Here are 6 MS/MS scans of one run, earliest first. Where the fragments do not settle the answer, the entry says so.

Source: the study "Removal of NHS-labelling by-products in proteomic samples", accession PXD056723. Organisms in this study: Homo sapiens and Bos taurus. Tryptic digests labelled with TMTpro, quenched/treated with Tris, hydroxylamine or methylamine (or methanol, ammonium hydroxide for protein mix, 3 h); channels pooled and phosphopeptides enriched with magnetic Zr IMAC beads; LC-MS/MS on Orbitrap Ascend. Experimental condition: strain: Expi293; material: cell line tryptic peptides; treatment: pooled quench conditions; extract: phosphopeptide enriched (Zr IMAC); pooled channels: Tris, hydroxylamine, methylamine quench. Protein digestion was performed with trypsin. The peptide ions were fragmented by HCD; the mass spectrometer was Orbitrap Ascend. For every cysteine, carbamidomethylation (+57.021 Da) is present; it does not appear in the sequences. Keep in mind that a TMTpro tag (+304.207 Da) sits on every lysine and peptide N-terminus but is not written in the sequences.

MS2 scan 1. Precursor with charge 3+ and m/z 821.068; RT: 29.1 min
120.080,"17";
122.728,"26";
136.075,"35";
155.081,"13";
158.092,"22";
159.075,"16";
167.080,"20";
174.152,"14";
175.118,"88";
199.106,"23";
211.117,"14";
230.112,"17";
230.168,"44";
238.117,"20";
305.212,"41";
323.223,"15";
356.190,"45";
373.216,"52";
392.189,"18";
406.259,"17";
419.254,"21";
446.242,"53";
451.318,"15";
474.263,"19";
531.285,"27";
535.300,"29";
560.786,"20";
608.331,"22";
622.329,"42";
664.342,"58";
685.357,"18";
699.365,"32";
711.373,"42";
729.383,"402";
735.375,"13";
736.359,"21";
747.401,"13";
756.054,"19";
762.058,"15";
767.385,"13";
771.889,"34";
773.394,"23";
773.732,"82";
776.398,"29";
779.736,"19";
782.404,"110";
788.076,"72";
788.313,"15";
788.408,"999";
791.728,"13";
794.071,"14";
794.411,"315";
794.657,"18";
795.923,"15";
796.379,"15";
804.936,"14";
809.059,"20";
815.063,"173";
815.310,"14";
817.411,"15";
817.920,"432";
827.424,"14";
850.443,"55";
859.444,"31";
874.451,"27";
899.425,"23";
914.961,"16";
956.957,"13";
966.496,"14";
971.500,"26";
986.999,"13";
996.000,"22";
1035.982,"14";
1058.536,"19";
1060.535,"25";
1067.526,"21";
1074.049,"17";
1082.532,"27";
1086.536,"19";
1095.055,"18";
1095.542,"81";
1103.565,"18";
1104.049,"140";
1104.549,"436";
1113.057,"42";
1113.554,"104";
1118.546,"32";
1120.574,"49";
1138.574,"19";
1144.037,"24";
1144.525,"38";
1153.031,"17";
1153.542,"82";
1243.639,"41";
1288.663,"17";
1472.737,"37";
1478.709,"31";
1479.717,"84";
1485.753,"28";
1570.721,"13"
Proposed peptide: TEEARPSPAPGPGT[Phospho]PTGTPTR
Confidence in the match: 99%
Ions assigned: int. PG at 155.08, y1-NH3 at 158.09, int. TG at 159.08, y1 at 175.12, int. PT at 199.11, cleaved tag at 305.21, y3-NH3 at 356.19, y3 at 373.22, b1 at 406.26, b5(2+) at 446.24, y4 at 474.26, y5 at 531.29, b2 at 535.30, y12-H3PO4(2+) at 560.79, b9(2+) at 622.33, b3 at 664.34, b11(2+) at 699.37, y7-H2O at 711.37, y7 at 729.38, b4 at 735.38, b13(2+) at 776.40, parent-H3PO4(3+) at 788.41, parent-H2O(3+) at 815.06, b14-H3PO4(2+) at 817.92, y18-H3PO4(2+) at 850.44, b5-NH3 at 874.45, y18(2+) at 899.43, y19-H3PO4(2+) at 914.96, b16-H2O(2+) at 956.96, y10-H3PO4 at 966.50, b6-NH3 at 971.50, b18-H3PO4(2+) at 996.00, b18-H2O(2+) at 1035.98, b7-NH3 at 1058.54, b20-H3PO4(2+) at 1095.06, y12-H3PO4 at 1120.57, b20(2+) at 1144.04, b9 at 1243.64, y14-H3PO4 at 1288.66, y16-H3PO4 at 1472.74, y16 at 1570.72

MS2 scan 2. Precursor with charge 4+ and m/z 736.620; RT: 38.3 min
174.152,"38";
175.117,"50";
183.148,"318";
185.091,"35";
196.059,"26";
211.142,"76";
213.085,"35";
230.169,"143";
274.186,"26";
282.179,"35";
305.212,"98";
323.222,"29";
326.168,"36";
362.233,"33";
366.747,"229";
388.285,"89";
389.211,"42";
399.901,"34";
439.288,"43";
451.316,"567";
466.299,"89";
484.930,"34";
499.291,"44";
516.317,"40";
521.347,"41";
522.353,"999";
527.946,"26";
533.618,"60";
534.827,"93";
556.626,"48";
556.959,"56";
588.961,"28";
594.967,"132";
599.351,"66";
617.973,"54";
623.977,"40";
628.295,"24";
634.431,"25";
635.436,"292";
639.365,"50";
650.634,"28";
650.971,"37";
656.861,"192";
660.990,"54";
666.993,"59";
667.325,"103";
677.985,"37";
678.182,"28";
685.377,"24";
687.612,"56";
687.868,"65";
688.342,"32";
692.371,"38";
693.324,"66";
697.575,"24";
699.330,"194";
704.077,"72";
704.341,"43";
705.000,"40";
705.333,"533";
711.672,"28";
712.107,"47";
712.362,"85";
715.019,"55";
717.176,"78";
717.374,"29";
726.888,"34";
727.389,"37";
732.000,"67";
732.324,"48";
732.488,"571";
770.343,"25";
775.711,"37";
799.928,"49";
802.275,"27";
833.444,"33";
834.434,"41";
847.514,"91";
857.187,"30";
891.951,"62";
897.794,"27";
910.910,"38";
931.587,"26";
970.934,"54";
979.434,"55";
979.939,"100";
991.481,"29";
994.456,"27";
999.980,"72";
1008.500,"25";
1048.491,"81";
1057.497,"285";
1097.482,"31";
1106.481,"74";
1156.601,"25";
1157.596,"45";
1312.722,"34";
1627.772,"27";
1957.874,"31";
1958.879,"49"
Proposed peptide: GHKHEDGTQS[Phospho]DSEDPLAK
Confidence in the match: 60%
Competing matches: GHKHEDGT[Phospho]QSDSEDPLAK (40%)
Too few site-determining ions to place the modification firmly.
Ions assigned, taking the likeliest candidate: int. PL-CO at 183.15, int. DP-CO at 185.09, int. PL at 211.14, int. DP at 213.09, int. PLA at 282.18, cleaved tag at 305.21, int. DPL at 326.17, b1 at 362.23, y4(2+) at 366.75, b5(3+) at 399.90, y1 at 451.32, b3(2+) at 466.30, b2 at 499.29, y2 at 522.35, b9(3+) at 533.62, b4(2+) at 534.83, b5(2+) at 599.35, y3 at 635.44, b6(2+) at 656.86, b7(2+) at 685.38, b8-H2O(2+) at 726.89, b8-NH3(2+) at 727.39, y4 at 732.49, b15(3+) at 770.34, b9(2+) at 799.93, b10-H3PO4(2+) at 834.43, y5 at 847.51, b11-H3PO4(2+) at 891.95, b3 at 931.59, b13-H3PO4(2+) at 999.98, b14-H3PO4(2+) at 1057.50, b14-H2O(2+) at 1097.48, b14(2+) at 1106.48, b6 at 1312.72

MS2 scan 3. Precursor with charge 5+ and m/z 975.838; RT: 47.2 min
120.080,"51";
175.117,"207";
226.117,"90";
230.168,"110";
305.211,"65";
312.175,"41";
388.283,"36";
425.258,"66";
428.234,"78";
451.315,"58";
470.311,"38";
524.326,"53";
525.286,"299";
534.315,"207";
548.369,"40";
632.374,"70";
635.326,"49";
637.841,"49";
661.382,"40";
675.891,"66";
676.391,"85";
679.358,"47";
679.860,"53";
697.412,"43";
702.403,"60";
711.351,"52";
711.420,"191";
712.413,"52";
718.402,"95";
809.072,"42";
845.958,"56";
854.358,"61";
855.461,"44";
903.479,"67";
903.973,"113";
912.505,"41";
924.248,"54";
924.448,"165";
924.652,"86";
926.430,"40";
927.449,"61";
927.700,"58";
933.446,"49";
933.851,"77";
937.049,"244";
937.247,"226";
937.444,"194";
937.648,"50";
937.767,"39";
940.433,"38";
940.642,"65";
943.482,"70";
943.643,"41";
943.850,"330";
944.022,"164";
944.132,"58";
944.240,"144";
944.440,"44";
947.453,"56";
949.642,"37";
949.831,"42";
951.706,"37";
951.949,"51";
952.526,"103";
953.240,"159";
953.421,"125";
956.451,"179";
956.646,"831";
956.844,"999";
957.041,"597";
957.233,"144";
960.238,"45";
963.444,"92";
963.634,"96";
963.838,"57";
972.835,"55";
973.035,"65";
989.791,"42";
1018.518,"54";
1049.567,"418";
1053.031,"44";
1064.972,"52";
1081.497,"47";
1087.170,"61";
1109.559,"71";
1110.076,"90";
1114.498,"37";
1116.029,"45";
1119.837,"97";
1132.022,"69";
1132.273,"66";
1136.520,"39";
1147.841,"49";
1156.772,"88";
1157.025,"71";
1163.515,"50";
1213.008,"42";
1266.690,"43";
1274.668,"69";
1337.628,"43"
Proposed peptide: GSGEKPVSAPGDDTES[Phospho]LHS[Phospho]QGEEEFDM[Oxidation]PQPPHGHVLHR
Confidence in the match: 80%
Competing matches: GSGEKPVSAPGDDT[Phospho]ESLHS[Phospho]QGEEEFDM[Oxidation]PQPPHGHVLHR (15%)
Too few site-determining ions to place the modification firmly.
Ions assigned, taking the likeliest candidate: imm(F) at 120.08, y1 at 175.12, int. APG at 226.12, cleaved tag at 305.21, y2 at 312.18, y3 at 425.26, y7(2+) at 428.23, y4 at 524.33, y9(2+) at 525.29, b5(2+) at 534.32, b7(2+) at 632.37, b4 at 635.33, y11(2+) at 637.84, y5 at 661.38, b8(2+) at 675.89, b8(2+)+i at 676.39, y12-CH4SO(2+) at 679.36, y12-CH4SO(2+)+i at 679.86, b9-H2O(2+) at 702.40, y12(2+) at 711.35, y6 at 718.40, b12(2+) at 845.96, y7 at 855.46, b13(2+) at 903.48, b13(2+)+i at 903.97, b15(2+) at 1018.52, y9 at 1049.57, b16-H3PO4(2+) at 1053.03, b17-H3PO4(2+) at 1109.56, y11 at 1274.67

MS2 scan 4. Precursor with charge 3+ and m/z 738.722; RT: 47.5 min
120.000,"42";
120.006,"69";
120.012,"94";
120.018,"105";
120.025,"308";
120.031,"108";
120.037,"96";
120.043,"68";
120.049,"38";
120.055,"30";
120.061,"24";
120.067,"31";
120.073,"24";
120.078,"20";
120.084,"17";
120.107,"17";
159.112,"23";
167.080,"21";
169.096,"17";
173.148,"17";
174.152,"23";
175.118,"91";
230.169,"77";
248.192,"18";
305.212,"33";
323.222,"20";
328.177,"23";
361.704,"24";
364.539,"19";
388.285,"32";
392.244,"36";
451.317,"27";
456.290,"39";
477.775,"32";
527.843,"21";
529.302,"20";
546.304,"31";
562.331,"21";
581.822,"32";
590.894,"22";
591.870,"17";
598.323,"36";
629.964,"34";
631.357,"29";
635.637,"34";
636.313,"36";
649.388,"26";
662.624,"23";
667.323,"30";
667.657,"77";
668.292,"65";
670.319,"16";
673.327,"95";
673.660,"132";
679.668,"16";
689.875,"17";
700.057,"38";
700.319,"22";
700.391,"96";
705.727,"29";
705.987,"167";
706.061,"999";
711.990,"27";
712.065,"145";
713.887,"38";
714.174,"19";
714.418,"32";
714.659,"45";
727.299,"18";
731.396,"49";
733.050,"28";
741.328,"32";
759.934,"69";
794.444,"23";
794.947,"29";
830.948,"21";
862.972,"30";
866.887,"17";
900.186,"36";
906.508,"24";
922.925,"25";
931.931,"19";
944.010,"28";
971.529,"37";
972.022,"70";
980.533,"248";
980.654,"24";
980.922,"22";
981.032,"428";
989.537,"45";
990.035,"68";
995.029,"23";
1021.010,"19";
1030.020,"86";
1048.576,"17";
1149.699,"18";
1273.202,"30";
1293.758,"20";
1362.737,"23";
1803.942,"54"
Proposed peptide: SHS[Phospho]GPAGSFNKPAIR
Confidence in the match: 99%
Ions assigned: imm(F) at 120.08, y1 at 175.12, cleaved tag at 305.21, b4-H3PO4(2+) at 328.18, b1 at 392.24, y4 at 456.29, b2 at 529.30, b3-H3PO4 at 598.32, parent-H3PO4(3+) at 706.06, parent-NH3(3+) at 733.05, y12(2+) at 759.93, y13-H3PO4(2+) at 794.44, y13-H3PO4(2+)+i at 794.95, b11-H3PO4(2+) at 830.95, y14-H3PO4(2+) at 862.97, b14-H3PO4(2+) at 971.53, y7 at 1149.70, y9 at 1293.76

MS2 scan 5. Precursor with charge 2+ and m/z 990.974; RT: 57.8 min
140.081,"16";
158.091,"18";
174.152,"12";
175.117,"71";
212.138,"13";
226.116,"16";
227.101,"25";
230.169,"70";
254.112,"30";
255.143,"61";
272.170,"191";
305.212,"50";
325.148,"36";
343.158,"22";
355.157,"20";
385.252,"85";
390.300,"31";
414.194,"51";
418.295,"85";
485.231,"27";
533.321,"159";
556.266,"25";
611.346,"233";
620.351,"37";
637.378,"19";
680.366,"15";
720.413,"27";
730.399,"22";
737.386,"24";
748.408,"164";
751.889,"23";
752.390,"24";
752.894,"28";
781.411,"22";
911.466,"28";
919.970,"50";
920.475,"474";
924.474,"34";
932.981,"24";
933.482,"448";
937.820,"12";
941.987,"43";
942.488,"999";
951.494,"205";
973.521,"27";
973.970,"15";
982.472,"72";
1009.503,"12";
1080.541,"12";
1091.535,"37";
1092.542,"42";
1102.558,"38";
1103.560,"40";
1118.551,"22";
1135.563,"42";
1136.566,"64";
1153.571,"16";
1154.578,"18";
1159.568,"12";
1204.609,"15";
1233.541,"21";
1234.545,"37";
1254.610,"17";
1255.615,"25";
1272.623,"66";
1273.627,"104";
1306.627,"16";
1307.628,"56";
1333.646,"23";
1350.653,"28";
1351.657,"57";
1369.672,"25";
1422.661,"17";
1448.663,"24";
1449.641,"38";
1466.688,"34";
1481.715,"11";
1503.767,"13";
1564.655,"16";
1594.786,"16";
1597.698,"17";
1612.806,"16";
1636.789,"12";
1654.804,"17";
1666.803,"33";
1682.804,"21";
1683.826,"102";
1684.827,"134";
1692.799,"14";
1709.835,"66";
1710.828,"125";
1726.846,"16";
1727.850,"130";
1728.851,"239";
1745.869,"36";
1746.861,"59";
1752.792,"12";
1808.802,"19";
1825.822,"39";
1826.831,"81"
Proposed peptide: LDSQPQETS[Phospho]PELPR
Confidence in the match: 95%
Ions assigned: y1-NH3 at 158.09, y1 at 175.12, y2-NH3 at 255.14, y2 at 272.17, cleaved tag at 305.21, int. PQE at 355.16, y3 at 385.25, a1 at 390.30, b1 at 418.30, b2 at 533.32, y5 at 611.35, b3 at 620.35, y6-H3PO4 at 680.37, a4 at 720.41, b4-H2O at 730.40, b4 at 748.41, y7-H3PO4 at 781.41, parent-H3PO4(2+) at 941.99, b6 at 973.52, b7 at 1102.56, b7+i at 1103.56, y10-H3PO4 at 1135.56, y10 at 1233.54, b9-H3PO4 at 1272.62, y12-H3PO4 at 1350.65, b10-H3PO4 at 1369.67, b10-H2O at 1449.64

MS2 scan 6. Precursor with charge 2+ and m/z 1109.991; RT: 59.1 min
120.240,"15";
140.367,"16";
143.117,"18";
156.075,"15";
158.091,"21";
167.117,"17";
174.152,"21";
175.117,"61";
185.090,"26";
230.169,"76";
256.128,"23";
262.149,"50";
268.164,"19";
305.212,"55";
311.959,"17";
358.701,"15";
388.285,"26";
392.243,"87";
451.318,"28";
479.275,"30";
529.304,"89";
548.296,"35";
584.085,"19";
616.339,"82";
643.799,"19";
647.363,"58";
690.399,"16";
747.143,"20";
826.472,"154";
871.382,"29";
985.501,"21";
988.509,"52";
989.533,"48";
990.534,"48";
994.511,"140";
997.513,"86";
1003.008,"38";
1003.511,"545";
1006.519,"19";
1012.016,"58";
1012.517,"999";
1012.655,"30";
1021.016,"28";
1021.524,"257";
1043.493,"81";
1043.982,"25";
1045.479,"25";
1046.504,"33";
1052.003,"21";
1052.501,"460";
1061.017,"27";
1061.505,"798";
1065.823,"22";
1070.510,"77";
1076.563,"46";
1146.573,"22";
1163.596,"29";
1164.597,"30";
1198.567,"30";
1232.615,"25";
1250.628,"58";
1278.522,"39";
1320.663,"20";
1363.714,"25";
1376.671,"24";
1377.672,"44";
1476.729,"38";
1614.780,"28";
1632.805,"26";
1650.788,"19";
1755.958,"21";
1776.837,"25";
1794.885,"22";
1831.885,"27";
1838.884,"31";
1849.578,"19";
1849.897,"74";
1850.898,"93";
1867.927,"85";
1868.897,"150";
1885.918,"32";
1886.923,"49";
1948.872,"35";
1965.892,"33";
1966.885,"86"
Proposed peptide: SSS[Phospho]VGS[Phospho]SSSYPISPAVSR
Confidence in the match: 95%
Ions assigned: y1-NH3 at 158.09, y1 at 175.12, y2 at 262.15, cleaved tag at 305.21, b1 at 392.24, b2 at 479.28, y5 at 529.30, b3-H3PO4 at 548.30, y6 at 616.34, b4-H3PO4 at 647.36, y8 at 826.47, b6-H3PO4 at 871.38, y9 at 989.53, y9+i at 990.53, y10 at 1076.56, y11-NH3 at 1146.57, y11 at 1163.60, y11+i at 1164.60, y12-H2O at 1232.62, y12 at 1250.63, y14-H3PO4 at 1376.67